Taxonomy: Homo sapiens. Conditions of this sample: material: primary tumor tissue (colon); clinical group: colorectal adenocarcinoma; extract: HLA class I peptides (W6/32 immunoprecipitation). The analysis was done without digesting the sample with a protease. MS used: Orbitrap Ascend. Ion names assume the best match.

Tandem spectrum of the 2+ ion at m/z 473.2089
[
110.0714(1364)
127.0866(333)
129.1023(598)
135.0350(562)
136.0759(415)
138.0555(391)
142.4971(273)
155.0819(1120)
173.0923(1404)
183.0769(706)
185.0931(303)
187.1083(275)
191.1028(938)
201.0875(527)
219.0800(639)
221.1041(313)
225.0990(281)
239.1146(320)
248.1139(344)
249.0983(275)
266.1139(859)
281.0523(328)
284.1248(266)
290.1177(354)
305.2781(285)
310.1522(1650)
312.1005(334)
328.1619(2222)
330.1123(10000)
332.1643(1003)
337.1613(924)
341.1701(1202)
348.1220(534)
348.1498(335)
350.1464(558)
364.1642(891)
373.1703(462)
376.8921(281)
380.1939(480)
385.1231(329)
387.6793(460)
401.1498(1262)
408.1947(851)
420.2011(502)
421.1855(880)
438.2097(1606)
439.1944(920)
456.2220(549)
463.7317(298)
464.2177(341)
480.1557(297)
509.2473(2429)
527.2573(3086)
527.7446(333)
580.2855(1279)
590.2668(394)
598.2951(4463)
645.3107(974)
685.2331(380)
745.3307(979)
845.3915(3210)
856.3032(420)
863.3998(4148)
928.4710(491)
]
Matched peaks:
* 191.1028 = y2
* 328.1619 = y3
* 456.2220 = y4
* 527.2573 = y5
* 598.2951 = y6
* 745.3307 = y7
* 373.1703 = y7^2+
* 201.0875 = b2
* 348.1220 = b3
* 310.1522 = y3-H2O
* 438.2097 = y4-H2O
* 439.1944 = y4-NH3
* 509.2473 = y5-H2O
* 580.2855 = y6-H2O
* 341.1701 = y7-CH4SO^2+
* 364.1642 = y7-H2O^2+
* 183.0769 = b2-H2O
* 284.1248 = b3-CH4SO
* 330.1123 = b3-H2O
* 401.1498 = b4-H2O
* 173.0923 = a2
* 219.0800 = int. AM(ox)
* 221.1041 = int. HT-H2O
* 239.1146 = int. HT
* 290.1177 = int. AM(ox)A
* 337.1613 = int. AQH
* 110.0714 = immonium H
Match: EAM(ox)AAQHTA - high, 99%
Modifications: oxidation on M3
Monoisotopic mass: 944.4022 Da
Explained intensity: 63%
Taxon: Homo sapiens